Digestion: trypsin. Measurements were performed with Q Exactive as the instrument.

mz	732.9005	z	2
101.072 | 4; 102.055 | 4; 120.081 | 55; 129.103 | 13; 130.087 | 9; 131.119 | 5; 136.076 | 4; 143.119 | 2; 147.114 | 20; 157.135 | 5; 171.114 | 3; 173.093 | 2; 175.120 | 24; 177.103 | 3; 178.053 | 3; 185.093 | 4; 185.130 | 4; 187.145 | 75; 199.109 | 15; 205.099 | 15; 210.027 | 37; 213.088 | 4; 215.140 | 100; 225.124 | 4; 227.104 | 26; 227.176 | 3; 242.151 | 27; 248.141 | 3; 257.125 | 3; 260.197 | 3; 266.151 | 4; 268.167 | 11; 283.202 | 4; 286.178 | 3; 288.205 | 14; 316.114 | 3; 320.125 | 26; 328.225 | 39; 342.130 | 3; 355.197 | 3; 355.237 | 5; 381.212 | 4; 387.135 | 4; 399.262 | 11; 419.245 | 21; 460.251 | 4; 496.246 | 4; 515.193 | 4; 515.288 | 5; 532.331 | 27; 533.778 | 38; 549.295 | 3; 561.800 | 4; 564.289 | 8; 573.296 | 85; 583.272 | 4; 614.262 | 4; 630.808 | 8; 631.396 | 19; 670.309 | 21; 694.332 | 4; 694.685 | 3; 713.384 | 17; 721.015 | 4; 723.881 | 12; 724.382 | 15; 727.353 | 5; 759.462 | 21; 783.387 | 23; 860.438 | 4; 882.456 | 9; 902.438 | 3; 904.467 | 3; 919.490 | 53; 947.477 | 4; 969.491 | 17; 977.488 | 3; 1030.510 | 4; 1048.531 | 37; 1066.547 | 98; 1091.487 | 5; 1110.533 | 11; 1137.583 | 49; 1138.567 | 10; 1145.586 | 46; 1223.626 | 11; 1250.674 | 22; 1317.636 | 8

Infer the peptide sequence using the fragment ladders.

Neutral precursor mass: 1463.786 Da, from m/z 732.9005 at charge 2+.

Beginning at water plus a proton (19.018), read the y ions from the C-terminus:
y1 147.114: +128.096 = K
y3 381.212: +234.098 = a gap, perhaps A + Y, or F + S, or H + P
y4 496.246: +115.034 = D
y5 583.272: +87.026 = S
y6 670.309: +87.037 = S
y7 783.387: +113.078 = L/I
y8 882.456: +99.069 = V
y9 969.491: +87.035 = S
y10 1066.547: +97.056 = P
y11 1137.583: +71.036 = A
y12 1250.674: +113.091 = L/I
Interval from the last y ion to the full peptide (MH+): 214.12 = a gap, perhaps L/I + T

b ions in order from the N-terminus, measured from a proton (1.007):
b2 215.140: +214.133 = a gap, perhaps L/I + T
b3 328.225: +113.085 = L/I
b4 399.262: +71.037 = A

Sequence with mass gaps: <214.133>LAPSVLSSD<234.098>K. L = Leu or Ile.

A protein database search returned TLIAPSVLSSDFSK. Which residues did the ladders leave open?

- TL: calculated 214.132, observed 214.133
- FS: calculated 234.100, observed 234.098
Calculated mass 1463.787 Da; observed 1463.786 Da.

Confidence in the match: very high
Peaks accounted for:
F immonium 120.081
y1-H2O 129.103
y1-NH3 130.087
y1 147.114
internal-IA-CO 157.135
internal-PS 185.093
internal-IA 185.130
a2 187.145
b2 215.140
internal-LI 227.176
b3 328.225
internal-APSV 355.197
y3 381.212
b4 399.262
y4 496.246
y10++ 533.778
y5 583.272
y6 670.309
parent-NH3++ 724.382
y7 783.387
y8 882.456
y9 969.491
y10-H2O 1048.531
y10 1066.547
y11 1137.583
y12 1250.674
Probably co-isolated: FGDPEC(cam)QVLMLR (2+), giving y1 175.120, b2 205.099, y2 288.205, b3 320.125, y3 419.245, y4 532.331, y5 631.396, y6 759.462, y7 919.490, y9 1145.586, y11 1317.636